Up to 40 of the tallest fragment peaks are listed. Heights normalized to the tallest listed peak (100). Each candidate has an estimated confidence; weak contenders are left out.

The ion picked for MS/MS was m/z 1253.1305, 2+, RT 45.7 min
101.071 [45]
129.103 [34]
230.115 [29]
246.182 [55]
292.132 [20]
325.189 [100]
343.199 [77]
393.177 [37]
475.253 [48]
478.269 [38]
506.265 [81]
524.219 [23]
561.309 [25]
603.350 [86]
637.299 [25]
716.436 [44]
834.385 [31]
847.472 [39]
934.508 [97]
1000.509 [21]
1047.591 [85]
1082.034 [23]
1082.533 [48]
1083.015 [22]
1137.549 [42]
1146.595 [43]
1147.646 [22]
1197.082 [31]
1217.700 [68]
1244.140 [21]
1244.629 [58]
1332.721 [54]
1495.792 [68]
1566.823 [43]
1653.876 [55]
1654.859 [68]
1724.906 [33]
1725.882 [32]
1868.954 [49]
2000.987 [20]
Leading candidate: ITQYMGSASAYDAVLSMIKNDVK
Confidence: 99%
Modified residues: none; Theoretical neutral mass: 2504.2291 Da; Mass error: +6.9 ppm; Matched intensity: 86%; From protein: ATPase domain protein (DVU_1109, Q72D22); Species: Nitratidesulfovibrio vulgaris
Annotation:
101.071 [45] (imm Q)
129.103 [34] (y1-H2O)
230.115 [29] (internal TQ)
246.182 [55] (y2)
292.132 [20] (internal QY)
325.189 [100] (b3-H2O)
343.199 [77] (b3)
393.177 [37] (internal TQY)
475.253 [48] (y4)
478.269 [38] (a4)
506.265 [81] (b4)
524.219 [23] (internal TQYM)
561.309 [25] (?)
603.350 [86] (y5)
637.299 [25] (b5)
716.436 [44] (y6)
834.385 [31] (b8-H2O)
847.472 [39] (y7)
934.508 [97] (y8)
1000.509 [21] (y19²⁺)
1047.591 [85] (y9)
1082.034 [23] (y20²⁺)
1082.533 [48] (y20²⁺ iso1)
1083.015 [22] (?)
1137.549 [42] (y21-NH3²⁺)
1146.595 [43] (?)
1147.646 [22] (?)
1197.082 [31] (?)
1217.700 [68] (y11)
1244.140 [21] (p-H2O²⁺)
1244.629 [58] (p-NH3²⁺)
1332.721 [54] (y12)
1495.792 [68] (y13)
1566.823 [43] (y14)
1653.876 [55] (y15)
1654.859 [68] (?)
1724.906 [33] (y16)
1725.882 [32] (?)
1868.954 [49] (y18)
2000.987 [20] (?)

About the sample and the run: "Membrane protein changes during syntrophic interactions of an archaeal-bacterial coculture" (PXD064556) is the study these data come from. Species listed for the study: Nitratidesulfovibrio vulgaris str. Hildenborough and Methanococcus maripaludis S2. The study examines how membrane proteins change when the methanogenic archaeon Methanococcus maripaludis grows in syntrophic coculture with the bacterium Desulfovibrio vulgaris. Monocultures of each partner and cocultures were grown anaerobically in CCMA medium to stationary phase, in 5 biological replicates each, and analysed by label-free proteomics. Conditions of this sample: material: whole cells; medium: CCMA medium, anaerobic, 37 °C; time: stationary phase. Proteins were proteolysed with trypsin. Fragmentation: HCD; instrument: Orbitrap Exploris 480.